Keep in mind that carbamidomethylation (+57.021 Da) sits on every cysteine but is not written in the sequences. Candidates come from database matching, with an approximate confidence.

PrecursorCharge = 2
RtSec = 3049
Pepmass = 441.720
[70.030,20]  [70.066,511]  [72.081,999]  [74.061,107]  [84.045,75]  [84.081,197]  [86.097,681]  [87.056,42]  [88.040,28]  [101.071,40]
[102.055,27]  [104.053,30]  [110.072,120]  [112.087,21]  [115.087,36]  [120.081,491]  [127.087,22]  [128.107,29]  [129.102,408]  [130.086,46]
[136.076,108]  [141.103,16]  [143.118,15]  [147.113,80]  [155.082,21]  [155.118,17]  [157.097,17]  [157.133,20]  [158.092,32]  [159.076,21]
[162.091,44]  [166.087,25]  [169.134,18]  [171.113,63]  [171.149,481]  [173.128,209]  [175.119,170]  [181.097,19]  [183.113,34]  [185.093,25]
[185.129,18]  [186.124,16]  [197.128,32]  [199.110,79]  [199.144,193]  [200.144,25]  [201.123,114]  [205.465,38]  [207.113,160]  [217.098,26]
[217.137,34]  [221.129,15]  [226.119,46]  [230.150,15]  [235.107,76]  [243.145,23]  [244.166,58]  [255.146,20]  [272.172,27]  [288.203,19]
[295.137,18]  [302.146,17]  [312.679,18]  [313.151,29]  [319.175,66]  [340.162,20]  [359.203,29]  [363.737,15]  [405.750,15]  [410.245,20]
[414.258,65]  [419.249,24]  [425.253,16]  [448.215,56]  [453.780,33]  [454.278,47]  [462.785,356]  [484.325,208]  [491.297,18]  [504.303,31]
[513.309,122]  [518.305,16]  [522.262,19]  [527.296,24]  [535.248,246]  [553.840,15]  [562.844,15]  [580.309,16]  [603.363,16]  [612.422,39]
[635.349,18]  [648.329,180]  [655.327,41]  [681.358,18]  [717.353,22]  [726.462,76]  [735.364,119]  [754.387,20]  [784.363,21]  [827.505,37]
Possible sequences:
1. FSLSESGR, near certain, 99%
Modified residues: none; Chemical formula: C37H59N11O14; Calculated monoisotopic mass: 881.4243 Da; Cleavages seen: 6 of 7; Protein match: Sacsin (SACS, Q9NZJ4); Protein positions: 1832-1839; Taxon: Homo sapiens; Measured neutral mass: 881.425 Da; Stretches of unproven order: S6-G7
Peak assignments: 86.097 (imm L/I); 120.081 (imm F); 535.248 (y5); 648.329 (y6); 175.119 (y1); 207.113 (a2); 735.364 (y7); 235.107 (b2); 84.045 (imm E-H2O); 319.175 (y3); 448.215 (y4); 158.092 (y1-NH3); 102.055 (imm E); 217.098 (b2-H2O); 717.353 (y7-H2O); 112.087 (imm R-NH3); 302.146 (y3-NH3)

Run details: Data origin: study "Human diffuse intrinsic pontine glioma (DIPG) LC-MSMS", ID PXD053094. Sample organism: Homo sapiens. Peptides were generated by digestion with trypsin. Setup: Q Exactive HF, HCD.